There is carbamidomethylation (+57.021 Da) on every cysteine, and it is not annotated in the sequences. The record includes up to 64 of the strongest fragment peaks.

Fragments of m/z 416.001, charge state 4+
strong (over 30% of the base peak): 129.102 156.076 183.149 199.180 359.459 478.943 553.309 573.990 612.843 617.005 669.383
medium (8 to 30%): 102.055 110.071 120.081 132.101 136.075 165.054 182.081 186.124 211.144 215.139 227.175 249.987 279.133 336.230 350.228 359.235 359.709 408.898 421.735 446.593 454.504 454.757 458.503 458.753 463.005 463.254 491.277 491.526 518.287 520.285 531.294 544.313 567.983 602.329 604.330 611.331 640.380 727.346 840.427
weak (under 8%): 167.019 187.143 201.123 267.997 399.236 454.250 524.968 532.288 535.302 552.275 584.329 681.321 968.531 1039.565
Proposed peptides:
  LIPIGKAKIERQGTH | 99%
Monoisotopic mass: 1659.9784 Da; Share of listed intensity explained: 44%; Cleavages seen: 9 of 14; From protein: Pyruvate dehydrogenase E1 component subunit beta, mitochondrial (PDHB, P11177); Protein positions: 222-236; Precursor neutral mass: 1659.975 Da; Order not fixed by the main ion series: E10-T14
What each peak is: 102.055 imm(E), 110.071 imm(H), 156.076 y1, 199.180 a2, 227.175 b2, 359.459 y13^4+, 359.709 y13^4+ isotope, 399.236 int. IER, 408.898 y11^3+, 446.593 y12^3+, 478.943 y13^3+, 520.285 y9^2+, 584.329 y10^2+, 604.330 y11-17^2+, 612.843 y11^2+, 669.383 y12^2+, 727.346 y6, 840.427 y7, 968.531 y8, 1039.565 y9

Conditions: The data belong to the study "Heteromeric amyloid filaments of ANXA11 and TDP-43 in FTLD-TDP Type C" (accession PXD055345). The sample comes from Homo sapiens. Experimental condition: material: prefrontal cortex, sarkosyl-insoluble filament extract; clinical group: FTLD-TDP type C; extract: sarkosyl-insoluble, chymotrypsin digest; fraction: 1. For digestion, chymotrypsin was used. Spectra from Q Exactive Plus, fragmentation method HCD.